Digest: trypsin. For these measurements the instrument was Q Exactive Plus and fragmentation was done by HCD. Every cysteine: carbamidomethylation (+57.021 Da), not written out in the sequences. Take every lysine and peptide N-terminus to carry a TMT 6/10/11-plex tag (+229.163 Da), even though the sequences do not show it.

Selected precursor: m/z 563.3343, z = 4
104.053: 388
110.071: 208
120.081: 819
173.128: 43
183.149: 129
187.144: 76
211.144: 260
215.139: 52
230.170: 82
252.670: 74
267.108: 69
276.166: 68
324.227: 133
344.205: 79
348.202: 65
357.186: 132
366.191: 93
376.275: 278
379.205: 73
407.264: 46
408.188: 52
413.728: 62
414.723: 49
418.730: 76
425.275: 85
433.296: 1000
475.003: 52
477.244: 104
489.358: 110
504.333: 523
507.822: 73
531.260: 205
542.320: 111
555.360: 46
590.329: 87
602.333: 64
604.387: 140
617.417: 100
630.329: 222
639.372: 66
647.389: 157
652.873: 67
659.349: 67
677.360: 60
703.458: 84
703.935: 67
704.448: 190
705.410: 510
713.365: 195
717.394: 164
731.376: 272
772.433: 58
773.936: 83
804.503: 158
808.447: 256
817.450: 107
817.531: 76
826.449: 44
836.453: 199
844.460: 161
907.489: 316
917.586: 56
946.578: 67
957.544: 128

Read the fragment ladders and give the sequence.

For the precursor at m/z 563.3343 in charge state 4+, the neutral mass is 2249.308 Da.

y-ion series, C-terminus onward, starting at 19.018 (water plus a proton):
y1 376.275: +357.257 = K(+229.16)
y2 433.296: +57.021 = G
y3 504.333: +71.037 = A
y4 617.417: +113.084 = L/I
y5 704.448: +87.031 = S
y6 817.531: +113.083 = L/I
y7 946.578: +129.047 = E
MH+ - last y ion: 1303.74 = a gap, left open

b series | from N-terminus | start H+ (1.007):
b ion 531.260: +530.253 = possibly D + W, after taking off the terminal +229.16 (order not shown)
b ion 630.329: +99.069 = V
b ion 731.376: +101.047 = T
b ion 844.460: +113.084 = L/I
b ion 957.544: +113.084 = L/I

From b 957.544, y 946.578 and the neutral mass: 347.20 = a gap, left open

From these steps alone: <530.253>VTLL<347.20>ELSLAGK. L is written for L/I.

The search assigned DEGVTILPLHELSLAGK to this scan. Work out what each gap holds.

(tmt)-DEG accounts for the 530.253 gap (calc. 530.254).
PLH accounts for the 347.20 gap (calc. 347.196).
Calculated mass 2249.304 Da; observed 2249.308 Da.

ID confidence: very high
Fragment assignments:
  110.071 imm(H)
  183.149 LP-CO internal
  187.144 TI-CO internal
  211.144 LP internal
  215.139 TI internal
  230.170 whole tag
  252.670 y3++
  267.108 HE internal
  324.227 ILP internal
  348.202 PLH internal
  376.275 y1+
  425.275 TILP internal
  433.296 y2+
  477.244 PLHE internal
  504.333 y3+
  531.260 b3+
  542.320 y8++
  590.329 PLHEL internal
  602.333 a4+
  617.417 y4+
  630.329 b4+
  647.389 y10++
  652.873 b10++
  677.360 PLHELS internal
  703.935 y11++
  704.448 y5+
  713.365 b5-H2O+
  717.394 b11++
  731.376 b5+
  773.936 b12++
  808.447 b13-H2O++
  817.450 b13++
  817.531 y6+
  826.449 b6-H2O+
  844.460 b6+
  946.578 y7+
  957.544 b7+